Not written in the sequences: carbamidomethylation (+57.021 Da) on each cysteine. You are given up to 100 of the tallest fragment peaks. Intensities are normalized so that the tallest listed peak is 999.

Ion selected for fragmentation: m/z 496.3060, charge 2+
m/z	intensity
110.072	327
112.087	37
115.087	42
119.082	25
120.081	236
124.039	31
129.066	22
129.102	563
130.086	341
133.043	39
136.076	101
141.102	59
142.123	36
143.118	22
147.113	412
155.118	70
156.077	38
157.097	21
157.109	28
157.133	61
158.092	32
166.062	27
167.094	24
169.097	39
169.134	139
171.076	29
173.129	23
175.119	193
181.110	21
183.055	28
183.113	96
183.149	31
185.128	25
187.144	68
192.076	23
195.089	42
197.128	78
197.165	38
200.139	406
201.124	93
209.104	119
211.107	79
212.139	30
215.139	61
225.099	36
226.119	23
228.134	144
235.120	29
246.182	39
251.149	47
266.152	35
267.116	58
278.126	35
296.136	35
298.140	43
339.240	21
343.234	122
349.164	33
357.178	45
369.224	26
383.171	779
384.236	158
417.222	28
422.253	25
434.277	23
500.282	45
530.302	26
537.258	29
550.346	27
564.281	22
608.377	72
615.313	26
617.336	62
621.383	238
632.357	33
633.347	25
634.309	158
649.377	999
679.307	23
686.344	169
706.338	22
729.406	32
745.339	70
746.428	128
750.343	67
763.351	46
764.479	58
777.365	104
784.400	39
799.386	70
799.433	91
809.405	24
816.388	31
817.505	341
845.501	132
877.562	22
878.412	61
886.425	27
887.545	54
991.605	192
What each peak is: 112.09 is immonium R-17 | 129.10 is y1-18 | 130.09 is y1-17 | 147.11 is y1 | 200.14 is a2 | 211.11 is b2-17 | 228.13 is b2 | 246.18 is y2 | 266.15 is internal-PPA | 343.23 is y3 | 384.24 is b3 | 422.25 is internal-RPPA | 608.38 is y6 | 621.38 is a6 | 632.36 is b6-17 | 649.38 is b6 | 729.41 is b7-17 | 746.43 is b7 | 764.48 is y7 | 817.51 is a8 | 845.50 is b8 | 877.56 is y8 | 991.61 is parent
Peptide call: NIRPPAPVK
Confidence: 50%
Competing matches: NLRPPAPVK, probability 50%
I/L variants: identical fragment masses.
Precursor neutral mass: 990.597 Da

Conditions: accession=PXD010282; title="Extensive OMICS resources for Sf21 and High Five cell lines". Organisms in this study: Spodoptera frugiperda and Trichoplusia ni. The sample: strain: Sf21; material: cells; extract: tryptic peptides, high pH reversed-phase prefractionated; method: MaxQuant Andromeda peak list, HCD FTMS. The digestion used trypsin. Fragments with a clear isotope pattern were recalculated as singly charged ions.